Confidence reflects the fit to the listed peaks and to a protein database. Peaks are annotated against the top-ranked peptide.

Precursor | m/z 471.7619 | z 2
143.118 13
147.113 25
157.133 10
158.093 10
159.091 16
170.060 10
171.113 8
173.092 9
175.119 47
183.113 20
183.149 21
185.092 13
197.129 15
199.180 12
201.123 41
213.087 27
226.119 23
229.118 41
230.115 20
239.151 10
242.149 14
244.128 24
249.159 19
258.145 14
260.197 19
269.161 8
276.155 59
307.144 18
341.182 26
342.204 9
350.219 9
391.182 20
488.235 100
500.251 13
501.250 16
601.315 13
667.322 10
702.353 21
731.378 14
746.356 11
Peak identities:
| m/z | ion |
|---|---|
| 276.155 | y2 +KE |
| 391.182 | y3 +D |
| 488.235 | y4 +P |
| 601.315 | y5 +I |
| 229.118 | b2 +ID |
| 342.204 | b3 +I |
| 258.145 | y2-H2O |
| 201.123 | a2 |
| 341.182 | internal-PDK |
Candidate: IDIIPDKE (very high)
Modifications: none; Monoisotopic mass: 941.5070 Da; Error: +2.4 ppm; Share of listed intensity explained: 39%; Cleavages seen: 5 of 7; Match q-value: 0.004; Source protein: Heat shock protein 90 (MMYC01_207924, A0A175VT02); Precursor neutral mass: 941.509 Da; Termini: one end was not made by the enzyme; Order taken from the database: I1-D2, K7-E8

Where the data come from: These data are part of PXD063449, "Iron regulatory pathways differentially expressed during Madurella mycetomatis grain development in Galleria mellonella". Taxonomy: Madurella mycetomatis. The sample: strain: MM55; material: mycelia; treatment: iron limitation; time: 7 days; medium: iron-deplete yeast nitrogen base with glucose and glutamine, pH 6.5; extract: SDS lysate, FASP tryptic digest. For digestion, trypsin was used. Measured on Q Exactive (HCD).